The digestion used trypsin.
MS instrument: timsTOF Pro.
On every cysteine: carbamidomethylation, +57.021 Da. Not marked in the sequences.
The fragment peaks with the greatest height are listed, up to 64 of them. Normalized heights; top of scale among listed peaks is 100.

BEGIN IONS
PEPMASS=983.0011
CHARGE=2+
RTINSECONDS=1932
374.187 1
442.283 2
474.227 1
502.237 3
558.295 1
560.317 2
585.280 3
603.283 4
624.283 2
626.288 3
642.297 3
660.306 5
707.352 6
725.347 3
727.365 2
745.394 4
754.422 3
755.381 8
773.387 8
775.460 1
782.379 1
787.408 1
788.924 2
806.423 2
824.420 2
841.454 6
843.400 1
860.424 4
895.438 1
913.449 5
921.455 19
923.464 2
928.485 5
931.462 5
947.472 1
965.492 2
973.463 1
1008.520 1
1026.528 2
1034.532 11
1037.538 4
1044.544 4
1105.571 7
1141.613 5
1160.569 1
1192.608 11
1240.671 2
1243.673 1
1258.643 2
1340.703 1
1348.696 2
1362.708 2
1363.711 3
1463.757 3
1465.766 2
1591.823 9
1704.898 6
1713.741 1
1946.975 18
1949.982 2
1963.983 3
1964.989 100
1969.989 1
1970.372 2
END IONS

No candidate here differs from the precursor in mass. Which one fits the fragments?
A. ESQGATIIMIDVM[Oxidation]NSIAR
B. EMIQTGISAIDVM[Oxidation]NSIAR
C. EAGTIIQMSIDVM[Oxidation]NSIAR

The answer is B, EMIQTGISAIDVM[Oxidation]NSIAR. Count of matched b and y ions: 8 for A, 19 for B and 8 for C.

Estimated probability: 99%
Assigned peaks: 502.237: b4, 560.317: y5, 585.280: b5-H2O, 603.283: b5, 642.297: b6-H2O, 660.306: b6, 707.352: y6, 745.394: a7, 755.381: b7-H2O, 773.387: b7, 787.408: y15-H2O++, 806.423: y7, 843.400: b8-NH3, 860.424: b8, 913.449: b9-H2O, 921.455: y8, 931.462: b9, 1026.528: b10-H2O, 1034.532: y9, 1044.544: b10, 1105.571: y10, 1192.608: y11, 1258.643: b12, 1362.708: y13, 1363.711: y13 isotope, 1463.757: y14, 1591.823: y15, 1704.898: y16, 1964.989: prec